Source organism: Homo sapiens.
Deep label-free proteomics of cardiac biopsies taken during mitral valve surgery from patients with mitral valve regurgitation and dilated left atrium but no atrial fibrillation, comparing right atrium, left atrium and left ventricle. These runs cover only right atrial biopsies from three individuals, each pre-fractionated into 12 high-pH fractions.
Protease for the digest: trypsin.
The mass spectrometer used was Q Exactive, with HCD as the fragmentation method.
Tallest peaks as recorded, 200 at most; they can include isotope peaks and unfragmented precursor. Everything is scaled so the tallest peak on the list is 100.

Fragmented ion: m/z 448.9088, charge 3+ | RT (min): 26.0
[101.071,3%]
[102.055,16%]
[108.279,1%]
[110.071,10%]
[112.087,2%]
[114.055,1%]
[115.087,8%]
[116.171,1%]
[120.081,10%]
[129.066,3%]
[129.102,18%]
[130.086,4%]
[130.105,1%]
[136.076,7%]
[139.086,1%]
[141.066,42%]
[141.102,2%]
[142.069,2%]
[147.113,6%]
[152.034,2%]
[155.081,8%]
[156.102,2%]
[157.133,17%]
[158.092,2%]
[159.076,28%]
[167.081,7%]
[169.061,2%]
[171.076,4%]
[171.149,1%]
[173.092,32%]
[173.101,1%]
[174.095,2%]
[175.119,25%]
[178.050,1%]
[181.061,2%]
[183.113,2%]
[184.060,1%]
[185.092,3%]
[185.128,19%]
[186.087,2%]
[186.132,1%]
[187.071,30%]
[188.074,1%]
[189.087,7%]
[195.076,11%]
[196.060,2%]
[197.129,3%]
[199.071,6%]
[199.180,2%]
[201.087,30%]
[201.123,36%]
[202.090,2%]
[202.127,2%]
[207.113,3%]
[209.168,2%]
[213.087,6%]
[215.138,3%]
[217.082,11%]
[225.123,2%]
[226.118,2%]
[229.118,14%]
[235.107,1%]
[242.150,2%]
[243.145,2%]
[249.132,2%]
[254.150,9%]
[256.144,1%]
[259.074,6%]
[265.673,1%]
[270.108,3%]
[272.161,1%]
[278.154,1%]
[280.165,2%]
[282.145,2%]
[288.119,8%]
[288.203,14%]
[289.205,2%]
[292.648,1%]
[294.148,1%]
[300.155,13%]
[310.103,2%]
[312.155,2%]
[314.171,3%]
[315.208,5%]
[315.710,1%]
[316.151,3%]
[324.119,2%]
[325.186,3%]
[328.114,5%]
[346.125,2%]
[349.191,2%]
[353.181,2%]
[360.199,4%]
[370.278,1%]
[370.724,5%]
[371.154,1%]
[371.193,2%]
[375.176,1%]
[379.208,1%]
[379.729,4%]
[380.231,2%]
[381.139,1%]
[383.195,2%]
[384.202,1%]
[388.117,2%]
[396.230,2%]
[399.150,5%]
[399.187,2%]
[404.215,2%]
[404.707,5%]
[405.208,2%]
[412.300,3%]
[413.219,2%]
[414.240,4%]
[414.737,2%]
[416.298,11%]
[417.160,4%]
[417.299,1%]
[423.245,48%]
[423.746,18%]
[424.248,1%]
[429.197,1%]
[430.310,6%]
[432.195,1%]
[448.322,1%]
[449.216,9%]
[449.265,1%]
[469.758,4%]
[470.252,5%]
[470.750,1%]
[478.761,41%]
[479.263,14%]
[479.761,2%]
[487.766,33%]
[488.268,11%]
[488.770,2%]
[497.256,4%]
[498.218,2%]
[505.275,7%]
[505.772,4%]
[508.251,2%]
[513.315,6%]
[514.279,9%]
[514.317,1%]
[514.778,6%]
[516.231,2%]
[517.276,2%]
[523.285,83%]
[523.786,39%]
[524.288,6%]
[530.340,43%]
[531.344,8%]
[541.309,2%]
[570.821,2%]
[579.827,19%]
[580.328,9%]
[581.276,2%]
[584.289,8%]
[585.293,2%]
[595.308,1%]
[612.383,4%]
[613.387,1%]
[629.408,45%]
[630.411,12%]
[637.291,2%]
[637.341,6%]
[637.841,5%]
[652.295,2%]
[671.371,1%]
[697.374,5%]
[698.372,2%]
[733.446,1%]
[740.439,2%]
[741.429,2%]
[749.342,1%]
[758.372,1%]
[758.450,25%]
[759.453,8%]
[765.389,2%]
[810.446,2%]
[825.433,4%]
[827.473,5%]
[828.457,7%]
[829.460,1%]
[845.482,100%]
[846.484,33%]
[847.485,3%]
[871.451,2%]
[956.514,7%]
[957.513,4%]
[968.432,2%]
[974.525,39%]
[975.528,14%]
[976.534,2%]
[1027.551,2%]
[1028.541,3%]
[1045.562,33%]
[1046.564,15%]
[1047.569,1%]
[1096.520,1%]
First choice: ADIAESQ(+0.98)VNKLR, probability 99%
Calculated monoisotopic mass: 1343.7045 Da; Precursor error: +0.1 ppm; Share of listed intensity explained: 76%; Cleavages seen: 11 of 11
Assigned peaks: 102.055 -> imm(E), 112.087 -> imm(R-NH3), 157.133 -> internal-IA-CO, 158.092 -> y1-NH3, 159.076 -> a2, 169.061 -> b2-H2O, 173.092 -> internal-AE-CO, 174.095 -> internal-AE-CO M+1, 175.119 -> y1, 185.128 -> internal-IA, 186.132 -> internal-IA M+1, 187.071 -> b2, 188.074 -> b2 M+1, 189.087 -> internal-ES-CO, 199.071 -> internal-ES-H2O, 201.087 -> internal-AE, 201.123 -> internal-DI-CO, 202.090 -> internal-AE M+1, 202.127 -> internal-DI-CO M+1, 217.082 -> internal-ES, 229.118 -> internal-DI, 243.145 -> internal-NK, 265.673 -> y4++, 270.108 -> internal-AES-H2O, 272.161 -> a3, 282.145 -> b3-H2O, 288.119 -> internal-AES, 288.203 -> y2, 289.205 -> y2 M+1, 300.155 -> b3, 314.171 -> internal-IAE, 315.208 -> y5++, 315.710 -> y5++ M+1, 316.151 -> internal-SQ(+0.98)V, 328.114 -> internal-ESQ(+0.98)-H2O, 346.125 -> internal-ESQ(+0.98), 349.191 -> y9+++, 353.181 -> b4-H2O, 371.193 -> b4, 379.729 -> y6++, 380.231 -> y6++ M+1, 414.240 -> y7-H2O++, 416.298 -> y3, 417.160 -> internal-AESQ(+0.98), 417.299 -> y3 M+1, 423.245 -> y7++, 423.746 -> y7++ M+1, 424.248 -> y7++ M+2, 429.197 -> internal-DIAE, 478.761 -> y8-H2O++, 479.263 -> y8-H2O++ M+1, 479.761 -> y8-H2O++ M+2, 487.766 -> y8++, 488.268 -> y8++ M+1, 488.770 -> y8++ M+2, 513.315 -> y4-NH3, 514.279 -> y9-H2O++, 514.317 -> y4-NH3 M+1, 514.778 -> y9-H2O++ M+1, 523.285 -> y9++, 523.786 -> y9++ M+1, 524.288 -> y9++ M+2, 530.340 -> y4, 531.344 -> y4 M+1, 570.821 -> y10-H2O++, 579.827 -> y10++, 580.328 -> y10++ M+1, 612.383 -> y5-NH3, 613.387 -> y5-NH3 M+1, 629.408 -> y5, 630.411 -> y5 M+1, 637.341 -> y11++, 637.841 -> y11++ M+1, 741.429 -> y6-NH3, 758.450 -> y6, 759.453 -> y6 M+1, 827.473 -> y7-H2O, 828.457 -> y7-NH3, 829.460 -> y7-NH3 M+1, 845.482 -> y7, 846.484 -> y7 M+1, 847.485 -> y7 M+2, 956.514 -> y8-H2O, 957.513 -> y8-H2O M+1, 974.525 -> y8, 975.528 -> y8 M+1, 976.534 -> y8 M+2, 1027.551 -> y9-H2O, 1028.541 -> y9-NH3, 1045.562 -> y9, 1046.564 -> y9 M+1, 1047.569 -> y9 M+2